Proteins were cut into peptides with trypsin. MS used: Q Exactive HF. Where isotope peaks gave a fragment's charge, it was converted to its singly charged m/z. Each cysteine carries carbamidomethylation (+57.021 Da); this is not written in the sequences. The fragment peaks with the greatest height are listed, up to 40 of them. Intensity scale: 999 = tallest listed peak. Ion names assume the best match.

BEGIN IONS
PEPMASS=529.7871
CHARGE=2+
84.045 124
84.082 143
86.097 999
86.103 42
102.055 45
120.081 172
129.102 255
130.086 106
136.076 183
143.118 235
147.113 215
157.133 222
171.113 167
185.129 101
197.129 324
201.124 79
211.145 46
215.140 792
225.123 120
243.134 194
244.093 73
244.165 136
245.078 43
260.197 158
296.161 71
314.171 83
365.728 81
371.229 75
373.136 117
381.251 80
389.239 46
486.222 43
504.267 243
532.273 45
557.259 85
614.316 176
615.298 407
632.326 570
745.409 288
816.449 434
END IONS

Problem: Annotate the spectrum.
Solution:
86.097	immonium L/I
215.140	a2
632.326	y5
816.449	y7
615.298	y5-NH3
745.409	y6
129.102	y1-H2O
504.267	y4
157.133	int. LA-CO
147.113	y1
243.134	b2
614.316	y5-H2O
260.197	y2
84.082	immonium K-NH3
84.045	immonium E-H2O
225.123	b2-H2O
373.136	int. QDE
130.086	y1-NH3
185.129	int. LA
314.171	b3
371.229	y3-H2O
244.093	int. QD
296.161	b3-H2O
389.239	y3
102.055	a1
245.078	int. DE
486.222	int. IQDE

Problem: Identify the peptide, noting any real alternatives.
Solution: ELAIQDELK (confidence 90%)

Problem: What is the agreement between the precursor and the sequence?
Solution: The error is -5.6 ppm, given a calculated m/z of 529.7900.

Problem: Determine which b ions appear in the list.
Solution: b2 and b3.

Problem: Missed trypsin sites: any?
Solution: No missed sites.